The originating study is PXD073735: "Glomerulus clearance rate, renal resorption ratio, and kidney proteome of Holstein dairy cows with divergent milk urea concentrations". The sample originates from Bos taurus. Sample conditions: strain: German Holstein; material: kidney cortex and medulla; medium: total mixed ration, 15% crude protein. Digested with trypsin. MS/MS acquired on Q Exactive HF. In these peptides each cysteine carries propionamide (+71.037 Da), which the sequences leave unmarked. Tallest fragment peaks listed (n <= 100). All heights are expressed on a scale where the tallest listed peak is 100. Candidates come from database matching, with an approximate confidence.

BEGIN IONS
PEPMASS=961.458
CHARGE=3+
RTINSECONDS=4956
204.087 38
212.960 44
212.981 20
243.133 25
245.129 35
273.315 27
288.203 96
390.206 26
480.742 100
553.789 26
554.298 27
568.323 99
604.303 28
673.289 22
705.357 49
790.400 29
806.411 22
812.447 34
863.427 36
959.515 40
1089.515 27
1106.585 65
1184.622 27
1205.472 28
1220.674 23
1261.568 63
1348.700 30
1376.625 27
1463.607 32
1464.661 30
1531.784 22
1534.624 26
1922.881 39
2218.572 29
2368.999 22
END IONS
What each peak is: y_2 +LR 288.203, y_5 +NSD 604.303, y_6 +T 705.357, y_7 +T 806.411, y_8 +G 863.427, y_9++ +P 480.742, y_10 +E 1089.515, y_12 +GD 1261.568, y_14 +SD 1463.607, b_6 568.323, b_8 +PF 812.447, b_9 +F 959.515, b_10 +F 1106.585, b_10++ 553.789, b_12 +LE 1348.700, b_18 1922.881, LE internal 243.133, PF internal 245.129, FLE internal 390.206
Rank 1: GTRPGVPFFFLEASDGDEPGTTNSDLR
Probability: 0.99
Mods: none | Chemical formula: C126H188N34O44 | Matched intensity: 66% | Bond coverage: 14 of 26 | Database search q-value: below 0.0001 | Protein's organism: Bos taurus | Precursor neutral mass: 2881.352 Da